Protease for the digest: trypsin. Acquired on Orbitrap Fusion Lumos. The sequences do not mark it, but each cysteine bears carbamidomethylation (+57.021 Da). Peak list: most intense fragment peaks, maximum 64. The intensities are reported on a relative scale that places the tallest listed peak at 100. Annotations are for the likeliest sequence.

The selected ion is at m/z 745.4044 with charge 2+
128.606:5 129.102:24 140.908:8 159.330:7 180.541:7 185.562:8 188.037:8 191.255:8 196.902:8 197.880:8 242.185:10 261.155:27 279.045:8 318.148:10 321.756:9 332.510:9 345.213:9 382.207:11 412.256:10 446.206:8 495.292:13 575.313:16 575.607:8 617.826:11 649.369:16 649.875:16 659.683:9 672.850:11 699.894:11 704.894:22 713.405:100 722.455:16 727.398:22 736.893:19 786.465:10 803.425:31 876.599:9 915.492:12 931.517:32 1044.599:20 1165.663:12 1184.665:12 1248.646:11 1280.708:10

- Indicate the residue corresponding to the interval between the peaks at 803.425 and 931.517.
  A difference of 128.092 is observed; it matches lysine (K), residue mass 128.095.

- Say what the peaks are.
  129.102	y1-H2O+
261.155	y2+
318.148	LGM[+15.9949] internal
382.207	b5-CH4SO+
446.206	b5+
495.292	b6-CH4SO+
575.313	y5+
713.405	prec-CH4SO++
722.455	b8-CH4SO+
736.893	prec-NH3++
803.425	y7+
915.492	b9+
931.517	y8+
1044.599	y9+
1184.665	y11-CH4SO+
1248.646	y11+

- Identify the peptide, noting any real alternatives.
  #1 GALGM[+15.9949]LKVEGKENK, 0.99